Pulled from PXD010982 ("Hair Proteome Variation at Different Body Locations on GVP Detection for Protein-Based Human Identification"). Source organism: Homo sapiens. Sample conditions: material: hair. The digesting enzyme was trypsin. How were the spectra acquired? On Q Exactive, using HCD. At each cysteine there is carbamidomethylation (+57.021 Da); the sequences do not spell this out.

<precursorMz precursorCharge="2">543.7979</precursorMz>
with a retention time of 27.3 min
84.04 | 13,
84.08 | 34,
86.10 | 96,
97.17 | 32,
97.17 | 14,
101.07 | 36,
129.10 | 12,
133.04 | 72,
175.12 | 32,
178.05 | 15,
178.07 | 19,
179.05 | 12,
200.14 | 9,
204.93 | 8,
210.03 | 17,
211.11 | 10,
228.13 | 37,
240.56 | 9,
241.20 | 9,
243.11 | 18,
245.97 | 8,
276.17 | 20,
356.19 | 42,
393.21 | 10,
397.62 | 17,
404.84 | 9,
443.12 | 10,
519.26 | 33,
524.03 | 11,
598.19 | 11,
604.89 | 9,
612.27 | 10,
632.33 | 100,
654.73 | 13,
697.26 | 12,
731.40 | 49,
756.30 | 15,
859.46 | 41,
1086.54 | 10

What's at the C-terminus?
That is arginine (R).

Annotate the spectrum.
{"84.04": "imm. E-H2O", "86.10": "imm. L/I", "101.07": "imm. Q", "175.12": "y1", "200.14": "a2", "211.11": "b2-NH3", "228.13": "b2", "243.11": "internal NQ", "276.17": "y2", "356.19": "b3", "519.26": "y4", "632.33": "y5", "731.40": "y6", "859.46": "y7"}

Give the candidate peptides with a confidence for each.
LNQVLNETR, probability 99%

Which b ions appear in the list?
b2 and b3.

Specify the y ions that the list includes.
y1, y2, y4, y5, y6 and y7.